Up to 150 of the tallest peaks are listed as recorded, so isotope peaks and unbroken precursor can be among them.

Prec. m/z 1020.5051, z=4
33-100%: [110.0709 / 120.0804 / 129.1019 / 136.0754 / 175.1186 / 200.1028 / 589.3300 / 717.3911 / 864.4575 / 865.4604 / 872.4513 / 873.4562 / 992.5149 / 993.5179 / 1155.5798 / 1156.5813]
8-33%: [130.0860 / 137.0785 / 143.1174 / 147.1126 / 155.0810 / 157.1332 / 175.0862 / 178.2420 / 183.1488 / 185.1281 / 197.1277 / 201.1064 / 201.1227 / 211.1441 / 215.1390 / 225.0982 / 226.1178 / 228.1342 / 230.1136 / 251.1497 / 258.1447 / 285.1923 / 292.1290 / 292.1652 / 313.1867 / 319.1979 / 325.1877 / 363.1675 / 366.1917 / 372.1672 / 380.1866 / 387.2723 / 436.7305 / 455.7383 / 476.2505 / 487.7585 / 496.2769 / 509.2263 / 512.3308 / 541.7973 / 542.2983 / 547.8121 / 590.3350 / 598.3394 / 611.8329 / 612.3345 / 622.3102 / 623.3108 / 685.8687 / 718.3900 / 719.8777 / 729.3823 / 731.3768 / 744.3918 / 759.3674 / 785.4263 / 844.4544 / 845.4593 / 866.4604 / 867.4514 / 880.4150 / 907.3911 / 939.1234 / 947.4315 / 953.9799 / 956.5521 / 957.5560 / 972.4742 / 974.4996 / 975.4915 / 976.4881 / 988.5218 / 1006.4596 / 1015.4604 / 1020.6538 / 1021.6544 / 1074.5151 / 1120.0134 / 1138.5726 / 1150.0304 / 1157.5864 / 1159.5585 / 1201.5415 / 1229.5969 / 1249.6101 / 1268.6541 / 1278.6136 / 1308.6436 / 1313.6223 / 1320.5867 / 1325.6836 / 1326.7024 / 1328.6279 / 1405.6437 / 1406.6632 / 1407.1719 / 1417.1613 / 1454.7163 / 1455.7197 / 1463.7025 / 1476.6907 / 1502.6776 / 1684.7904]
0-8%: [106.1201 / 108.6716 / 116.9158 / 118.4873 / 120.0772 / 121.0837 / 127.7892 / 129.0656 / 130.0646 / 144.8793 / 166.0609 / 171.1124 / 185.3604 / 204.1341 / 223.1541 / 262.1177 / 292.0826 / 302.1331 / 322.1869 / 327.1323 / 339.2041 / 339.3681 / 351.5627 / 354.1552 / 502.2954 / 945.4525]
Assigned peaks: 175.1186 y1+, 387.2723 y3+, 502.2954 y4+, 589.3300 y5+, 717.3911 y6+, 864.4575 y7+, 992.5149 y8+, 1155.5798 y9+, 1268.6541 y10+, 1325.6836 y11+, 1454.7163 y12+, 225.0982 b2+, 372.1672 b3+, 509.2263 b4+, 622.3102 b5+, 759.3674 b6+, 380.1866 b6++, 872.4513 b7+, 436.7305 b7++, 541.7973 b9++, 598.3394 b10++, 974.4996 y8-H2O+, 487.7585 y8-H2O++, 1405.6437 y23-NH3++, 354.1552 b3-H2O+, 476.2505 b8-H2O++, 731.3768 a6+, 844.4544 a7+, 143.1174 internal-LG-CO, 171.1124 internal-LG, 183.1488 internal-LP-CO, 211.1441 internal-LP, 223.1541 internal-HI-CO, 251.1497 internal-HI, 292.1290 internal-YQ, 292.1652 internal-YK, 302.1331 internal-SDV, 363.1675 internal-FSQ, 110.0709 H immonium, 120.0804 F immonium, 136.0754 Y immonium, 121.0837 F immonium 13C, 137.0785 Y immonium 13C, 542.2983 b9++ 13C, 590.3350 y5+ 13C, 623.3108 b5+ 13C, 718.3900 y6+ 13C, 845.4593 a7+ 13C, 865.4604 y7+ 13C, 866.4604 y7+ 13C2, 873.4562 b7+ 13C, 993.5179 y8+ 13C, 1156.5813 y9+ 13C, 1157.5864 y9+ 13C2, 1455.7197 y12+ 13C
Interpretation: SHFHIHLPLLGNNDFYKNDFSQEGLYQFQSDVIR
Probability correct: 99%
Formula: C187H268N50O54
Calculated mass: 4077.9762 Da
Error: +3.7 ppm
Share of listed intensity explained: 55%
Bonds covered: 19 of 33
Order not fixed by the main ion series: S1-H2, P8-L9, G11-Q22, V32-I33

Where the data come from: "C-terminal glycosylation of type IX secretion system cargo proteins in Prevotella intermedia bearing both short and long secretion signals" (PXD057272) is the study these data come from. Material from Prevotella intermedia ATCC 25611 = DSM 20706 was analysed. The sample: strain: ATCC 25611; medium: brain-heart infusion and tryptic soy broth with hemin, vitamin K and cysteine; time: 24 h growth. Protease for the digest: trypsin. Mass spectrometer: Orbitrap Fusion Lumos.